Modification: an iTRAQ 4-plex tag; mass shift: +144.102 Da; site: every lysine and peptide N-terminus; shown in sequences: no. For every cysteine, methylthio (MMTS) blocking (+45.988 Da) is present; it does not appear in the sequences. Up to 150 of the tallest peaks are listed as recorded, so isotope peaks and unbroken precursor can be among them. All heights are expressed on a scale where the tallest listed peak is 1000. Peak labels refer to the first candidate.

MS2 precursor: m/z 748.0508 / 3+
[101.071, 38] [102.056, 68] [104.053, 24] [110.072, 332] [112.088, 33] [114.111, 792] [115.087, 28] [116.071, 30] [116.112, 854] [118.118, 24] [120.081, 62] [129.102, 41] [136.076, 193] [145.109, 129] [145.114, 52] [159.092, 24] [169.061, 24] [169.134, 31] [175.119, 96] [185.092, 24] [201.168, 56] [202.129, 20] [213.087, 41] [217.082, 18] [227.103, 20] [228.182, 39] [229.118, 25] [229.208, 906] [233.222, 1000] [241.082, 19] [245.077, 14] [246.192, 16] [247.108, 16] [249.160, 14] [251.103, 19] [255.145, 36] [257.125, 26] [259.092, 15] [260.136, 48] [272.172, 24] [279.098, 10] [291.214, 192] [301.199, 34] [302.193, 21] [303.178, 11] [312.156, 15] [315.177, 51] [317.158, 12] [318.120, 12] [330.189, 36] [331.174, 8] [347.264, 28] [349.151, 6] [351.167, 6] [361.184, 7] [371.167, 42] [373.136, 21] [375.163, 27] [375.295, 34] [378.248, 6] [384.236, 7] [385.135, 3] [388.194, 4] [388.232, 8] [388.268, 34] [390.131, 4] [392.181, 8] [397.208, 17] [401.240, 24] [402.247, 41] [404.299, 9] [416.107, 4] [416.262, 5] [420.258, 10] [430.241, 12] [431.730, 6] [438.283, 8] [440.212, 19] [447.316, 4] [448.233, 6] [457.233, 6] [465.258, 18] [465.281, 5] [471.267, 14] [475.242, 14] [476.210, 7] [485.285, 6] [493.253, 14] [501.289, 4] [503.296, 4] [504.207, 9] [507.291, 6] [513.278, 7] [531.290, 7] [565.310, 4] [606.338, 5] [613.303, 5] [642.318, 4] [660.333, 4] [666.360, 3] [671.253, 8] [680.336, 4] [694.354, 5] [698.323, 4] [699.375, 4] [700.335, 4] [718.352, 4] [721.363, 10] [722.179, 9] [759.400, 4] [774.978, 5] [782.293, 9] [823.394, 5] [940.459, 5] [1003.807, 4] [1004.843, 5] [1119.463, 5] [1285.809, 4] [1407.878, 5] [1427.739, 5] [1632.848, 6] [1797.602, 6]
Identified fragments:
175.119,y1 +R
272.172,y2 +P
471.267,y4 +AQ
699.375,y6 +VE
202.129,b1 +G
330.189,b2 +Q
493.253,b3 +Y
606.338,b4 +L
721.363,b5 +D
255.145,y2-NH3
475.242,b3-H2O
302.193,a2
465.258,a3
101.071,imm(Q)
102.056,imm(E)
112.088,imm(R-NH3)
136.076,imm(Y)
145.109,tag ion
114.111,reporter ion
116.112,reporter ion
Top candidate: GQYLDYEKEEVEAQPR (prob. 90%)
Modified residues: only the fixed ones | Elemental formula: C93[13C]6H152N24[15N]2O33 | Mass error: +6.6 ppm | Intensity explained: 38% | From protein: Voltage-dependent N-type calcium channel subunit alpha-1B (Cacna1b, O55017) | Measured neutral mass: 2241.131 Da

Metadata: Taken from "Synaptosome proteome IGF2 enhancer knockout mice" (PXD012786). Sampled organism(s): Mus musculus. The sample: strain: 129S1 background; material: striatal synaptosomes; itraq channels: wild type and Igf2 enhancer knockout striatum pools. Protein digestion was performed with trypsin. Acquisition instrument: Q Exactive.